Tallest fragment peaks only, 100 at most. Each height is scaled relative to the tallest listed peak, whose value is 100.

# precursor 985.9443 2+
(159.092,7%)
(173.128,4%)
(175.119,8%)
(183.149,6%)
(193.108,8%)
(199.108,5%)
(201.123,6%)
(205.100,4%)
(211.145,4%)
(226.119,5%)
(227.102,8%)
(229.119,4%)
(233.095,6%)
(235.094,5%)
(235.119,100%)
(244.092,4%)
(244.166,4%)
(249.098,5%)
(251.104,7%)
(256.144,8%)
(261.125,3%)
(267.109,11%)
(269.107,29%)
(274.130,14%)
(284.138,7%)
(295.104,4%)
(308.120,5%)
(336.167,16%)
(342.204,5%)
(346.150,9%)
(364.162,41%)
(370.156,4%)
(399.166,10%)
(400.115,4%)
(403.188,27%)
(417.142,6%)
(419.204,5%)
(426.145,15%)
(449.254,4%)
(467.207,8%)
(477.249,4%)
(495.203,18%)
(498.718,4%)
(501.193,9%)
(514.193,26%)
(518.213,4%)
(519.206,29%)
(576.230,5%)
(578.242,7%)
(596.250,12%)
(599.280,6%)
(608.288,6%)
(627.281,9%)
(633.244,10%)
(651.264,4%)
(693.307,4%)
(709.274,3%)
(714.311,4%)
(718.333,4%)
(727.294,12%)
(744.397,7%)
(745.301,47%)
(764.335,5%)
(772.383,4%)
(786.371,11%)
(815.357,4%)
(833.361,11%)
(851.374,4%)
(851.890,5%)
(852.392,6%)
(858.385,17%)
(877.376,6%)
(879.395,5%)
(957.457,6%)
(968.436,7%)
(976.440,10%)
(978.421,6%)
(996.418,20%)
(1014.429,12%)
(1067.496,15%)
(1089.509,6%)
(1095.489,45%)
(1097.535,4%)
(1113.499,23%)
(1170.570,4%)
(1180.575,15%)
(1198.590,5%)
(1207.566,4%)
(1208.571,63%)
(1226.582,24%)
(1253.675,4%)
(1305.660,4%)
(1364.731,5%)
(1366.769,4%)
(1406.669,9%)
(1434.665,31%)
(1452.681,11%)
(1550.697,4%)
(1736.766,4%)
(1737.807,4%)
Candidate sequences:
  HPWDDISYVLPEHMTM (firm)
Molecular formula: C89H127N21O26S2; Calculated monoisotopic mass: 1969.8703 Da; Error: +1.9 ppm; From protein: ATP-citrate synthase (ACLY, A0A6J2FPJ3)
Labelled peaks: 159.092 Imm-W, 173.128 internal IS-CO, 183.149 internal LP-CO, 199.108 internal PE-CO, 201.123 internal IS, 211.145 internal LP, 227.102 internal PE, 229.119 internal DI, 233.095 y2-H2O, 235.119 b2, 249.098 internal EH-H2O, 251.104 y2, 256.144 internal PW-CO, 267.109 internal EH, 269.107 internal HM, 284.138 internal PW, 346.150 internal PEH-H2O, 364.162 internal PEH, 370.156 internal HMT, 399.166 internal PWD, 403.188 b3-H2O, 417.142 internal WDD, 477.249 internal LPEH, 495.203 internal PEHM, 498.718 b8-H2O++, 501.193 y4-H2O, 514.193 internal PWDD, 518.213 b4-H2O, 519.206 y4, 596.250 internal PEHMT, 627.281 internal PWDDI, 633.244 b5-H2O, 714.311 internal PWDDIS, 718.333 y12++, 727.294 y6-H2O, 745.301 y6, 764.335 b6, 786.371 b13-H2O++, 833.361 b7-H2O, 851.374 b7, 851.890 b14-H2O++, 852.392 b14-H2O++ isotope, 858.385 y7, 957.457 y8, 996.418 b8-H2O, 1014.429 b8, 1095.489 b9-H2O, 1113.499 b9, 1198.590 a10, 1208.571 b10-H2O, 1226.582 b10, 1434.665 b12-H2O, 1452.681 b12, 1550.697 y13, 1736.766 y14

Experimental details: The sample analysed here came from Zalophus californianus. Sample conditions: material: cerebrospinal fluid; setting: stranded animals in rehabilitation, collected post-mortem. The peptides come from proteins digested with trypsin. The measurements were made on Orbitrap Fusion Lumos.